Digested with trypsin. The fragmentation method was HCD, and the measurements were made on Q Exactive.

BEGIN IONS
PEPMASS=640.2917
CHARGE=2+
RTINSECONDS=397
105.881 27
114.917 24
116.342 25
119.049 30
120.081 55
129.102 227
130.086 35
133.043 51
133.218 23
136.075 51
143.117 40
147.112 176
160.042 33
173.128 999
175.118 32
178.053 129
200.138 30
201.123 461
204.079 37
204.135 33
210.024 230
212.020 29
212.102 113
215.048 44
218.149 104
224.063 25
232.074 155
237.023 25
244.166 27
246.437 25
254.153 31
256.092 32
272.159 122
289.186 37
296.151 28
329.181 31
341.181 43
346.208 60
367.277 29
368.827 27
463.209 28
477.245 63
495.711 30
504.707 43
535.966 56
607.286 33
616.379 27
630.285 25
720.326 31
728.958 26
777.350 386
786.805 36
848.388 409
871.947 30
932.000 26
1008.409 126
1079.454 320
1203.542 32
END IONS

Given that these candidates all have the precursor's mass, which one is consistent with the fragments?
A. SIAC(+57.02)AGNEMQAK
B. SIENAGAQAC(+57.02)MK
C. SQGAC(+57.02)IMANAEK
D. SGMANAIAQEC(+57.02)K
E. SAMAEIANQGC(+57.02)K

Option A, SIAC(+57.02)AGNEMQAK.

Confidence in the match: 99%
Peak identities:
173.128: a2+
201.123: b2+
848.388: y8+
777.350: y7+
1079.454: y10+
129.102: y1-H2O+
147.112: y1+
232.074: AC(+57.02) internal
1008.409: y9+
272.159: b3+
218.149: y2+
477.245: y4+
346.208: y3+
133.043: Imm-C(cam)
504.707: y9++
204.079: AC(+57.02)-CO internal
130.086: y1-NH3+
720.326: y6+
329.181: y3-NH3+
254.153: b3-H2O+
495.711: y9-H2O++
200.138: y2-H2O+
244.166: a3+